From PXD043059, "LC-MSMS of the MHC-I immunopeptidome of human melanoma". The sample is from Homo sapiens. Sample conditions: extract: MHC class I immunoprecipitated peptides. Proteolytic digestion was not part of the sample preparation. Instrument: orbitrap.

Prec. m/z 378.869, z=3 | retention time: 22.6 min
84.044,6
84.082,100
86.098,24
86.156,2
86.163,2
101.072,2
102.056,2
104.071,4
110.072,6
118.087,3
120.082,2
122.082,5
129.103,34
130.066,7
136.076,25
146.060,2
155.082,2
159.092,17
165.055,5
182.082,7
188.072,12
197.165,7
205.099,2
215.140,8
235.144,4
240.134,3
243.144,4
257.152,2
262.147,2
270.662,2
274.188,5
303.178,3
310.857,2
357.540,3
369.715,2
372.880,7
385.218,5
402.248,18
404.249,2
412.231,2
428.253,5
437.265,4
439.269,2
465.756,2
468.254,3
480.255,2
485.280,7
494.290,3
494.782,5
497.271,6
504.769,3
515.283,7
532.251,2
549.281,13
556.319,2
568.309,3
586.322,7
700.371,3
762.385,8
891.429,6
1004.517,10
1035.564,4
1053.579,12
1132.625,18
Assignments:
* 118.087 = y1 +V
* 274.188 = y2 +R
* 402.248 = y3 +Q
* 549.281 = y4 +M(+15.99)
* 428.253 = b4
* 515.283 = b5 +S
* 586.322 = b6 +A
* 385.218 = y3-17
* 532.251 = y4-17
* 556.319 = y5-64
* 240.134 = b2-18
* 497.271 = b5-18
* 568.309 = b6-18
* 357.540 = parent-64^3+
* 84.044 = Imm-E-18
* 84.082 = Imm-K-17
* 86.098 = Imm-L/I
* 101.072 = Imm-Q
* 102.056 = Imm-E
Possible sequences:
1. KEIGSAM(+15.99)QRV (confidence 0.99)
Modified residues: oxidation on M7
Molecular formula: C46H83N15O16S
Matched intensity: 44%
Cleavages seen: 6 of 9
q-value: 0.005
Protein's organism: Homo sapiens
Observed mass: 1133.585 Da